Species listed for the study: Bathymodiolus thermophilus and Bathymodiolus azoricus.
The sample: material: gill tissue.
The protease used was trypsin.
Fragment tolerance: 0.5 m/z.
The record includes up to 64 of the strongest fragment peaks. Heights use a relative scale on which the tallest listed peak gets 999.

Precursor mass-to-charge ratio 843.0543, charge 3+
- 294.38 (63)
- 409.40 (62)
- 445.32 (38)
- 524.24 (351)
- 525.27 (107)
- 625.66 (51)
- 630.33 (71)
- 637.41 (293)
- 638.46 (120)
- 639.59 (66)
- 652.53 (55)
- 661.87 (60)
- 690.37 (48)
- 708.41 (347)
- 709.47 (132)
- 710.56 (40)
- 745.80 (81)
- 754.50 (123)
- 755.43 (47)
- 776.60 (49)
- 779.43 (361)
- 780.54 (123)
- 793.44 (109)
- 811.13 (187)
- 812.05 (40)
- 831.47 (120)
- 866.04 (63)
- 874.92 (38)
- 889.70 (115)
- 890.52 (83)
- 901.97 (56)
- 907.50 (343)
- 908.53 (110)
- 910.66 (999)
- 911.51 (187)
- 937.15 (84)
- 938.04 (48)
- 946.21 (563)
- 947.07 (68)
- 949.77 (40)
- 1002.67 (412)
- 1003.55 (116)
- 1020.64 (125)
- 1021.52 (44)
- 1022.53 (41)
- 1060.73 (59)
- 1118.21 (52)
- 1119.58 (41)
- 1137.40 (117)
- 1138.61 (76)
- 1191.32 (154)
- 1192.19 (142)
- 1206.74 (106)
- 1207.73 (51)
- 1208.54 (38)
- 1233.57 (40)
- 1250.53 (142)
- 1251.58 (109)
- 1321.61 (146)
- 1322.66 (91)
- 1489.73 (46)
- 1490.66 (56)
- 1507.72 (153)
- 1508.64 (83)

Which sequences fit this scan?
INETGDYNDDIAGELQAAIDDFK
ID confidence: almost certain

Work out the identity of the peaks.
294.38 y2; 409.40 y3; 524.24 y4; 525.27 y4 M+1; 630.33 b6; 637.41 y5; 638.46 y5 M+1; 652.53 b12-H2O²⁺; 708.41 y6; 709.47 y6 M+1; 754.50 b14²⁺; 779.43 y7; 780.54 y7 M+1; 793.44 b7; 811.13 y15²⁺ or b15²⁺; 866.04 b16-H2O²⁺; 874.92 b16²⁺; 907.50 y8; 908.53 y8 M+1; 910.66 b17²⁺; 937.15 b18-H2O²⁺; 946.21 b18²⁺; 949.77 y17²⁺; 1002.67 b19²⁺; 1020.64 y9; 1021.52 y9 M+1; 1137.40 b10; 1191.32 b22²⁺; 1206.74 y11; 1233.57 b11-NH3; 1250.53 b11; 1251.58 b11 M+1; 1321.61 b12; 1322.66 b12 M+1; 1489.73 b14-H2O; 1490.66 b14-NH3; 1507.72 b14; 1508.64 b14 M+1

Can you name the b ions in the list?
b6, b7, b10, b11, b12, b14, b16, b17, b18, b19 and b22.

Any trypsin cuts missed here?
There are none.

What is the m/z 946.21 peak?
m/z 946.21 is assigned as b18²⁺, that is, the first 18 residues (INETGDYNDDIAGELQAA), charge 2+.

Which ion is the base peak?
The signal at m/z 910.66 corresponds to b17²⁺, namely the first 17 residues (INETGDYNDDIAGELQA), charge 2+.